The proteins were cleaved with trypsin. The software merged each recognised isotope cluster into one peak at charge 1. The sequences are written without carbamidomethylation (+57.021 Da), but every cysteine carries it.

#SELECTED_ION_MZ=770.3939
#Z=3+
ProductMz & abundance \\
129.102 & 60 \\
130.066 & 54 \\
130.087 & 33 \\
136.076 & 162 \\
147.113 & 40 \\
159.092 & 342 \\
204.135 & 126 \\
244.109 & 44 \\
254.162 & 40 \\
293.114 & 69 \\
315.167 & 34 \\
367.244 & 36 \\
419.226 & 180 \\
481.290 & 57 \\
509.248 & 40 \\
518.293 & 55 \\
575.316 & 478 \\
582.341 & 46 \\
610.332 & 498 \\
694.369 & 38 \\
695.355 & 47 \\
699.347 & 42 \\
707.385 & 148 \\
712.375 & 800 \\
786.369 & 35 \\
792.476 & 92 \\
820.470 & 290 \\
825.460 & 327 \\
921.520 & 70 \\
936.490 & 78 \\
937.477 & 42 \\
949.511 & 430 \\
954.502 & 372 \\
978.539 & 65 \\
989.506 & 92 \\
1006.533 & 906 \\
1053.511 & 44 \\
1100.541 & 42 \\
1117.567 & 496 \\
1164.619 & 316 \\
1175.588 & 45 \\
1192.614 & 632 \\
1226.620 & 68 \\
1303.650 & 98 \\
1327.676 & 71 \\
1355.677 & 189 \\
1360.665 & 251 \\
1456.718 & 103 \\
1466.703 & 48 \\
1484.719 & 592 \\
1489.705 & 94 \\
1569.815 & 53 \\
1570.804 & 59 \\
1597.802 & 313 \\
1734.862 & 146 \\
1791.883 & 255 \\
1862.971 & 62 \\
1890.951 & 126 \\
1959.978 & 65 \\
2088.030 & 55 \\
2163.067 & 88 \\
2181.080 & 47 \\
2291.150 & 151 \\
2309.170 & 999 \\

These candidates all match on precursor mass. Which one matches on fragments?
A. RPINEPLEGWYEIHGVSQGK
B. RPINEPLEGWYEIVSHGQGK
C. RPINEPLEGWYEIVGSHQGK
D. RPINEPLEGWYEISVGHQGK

Best fit: A
b and y ion matches: 28 for A, 24 for B, 24 for C and 24 for D.

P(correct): 99%
What each peak is: 2309.170: parent | 1006.533: b9 | 712.375: y7 | 1192.614: b10 | 1484.719: b12 | 610.332: b5 | 1117.567: y10 | 575.316: y6 | 949.511: b8 | 954.502: y9 | 159.092: immonium W | 825.460: y8 | 1164.619: a10 | 1597.802: b13 | 820.470: b7 | 1791.883: b15 | 1360.665: y12 | 1355.677: b11 | 419.226: y4 | 136.076: immonium Y | 707.385: b6 | 1734.862: b14 | 1890.951: b16 | 204.135: y2 | 1456.718: a12 | 1303.650: y11 | 1489.705: y13 | 792.476: a7 | 2163.067: b19 | 936.490: y9-H2O | 1327.676: a11 | 921.520: a8 | 293.114: internal YE | 978.539: a9 | 1959.978: b17-H2O | 129.102: y1-H2O | 481.290: b4 | 2088.030: b18-H2O | 518.293: y5 | 1569.815: a13 | 1466.703: b12-H2O | 695.355: y7-NH3 | 582.341: a5 | 1175.588: b10-NH3 | 244.109: internal GW | 937.477: y9-NH3 | 1100.541: y10-NH3 | 254.162: b2 | 147.113: y1 | 694.369: y7-H2O | 367.244: b3 | 315.167: y3-NH3 | 130.087: y1-NH3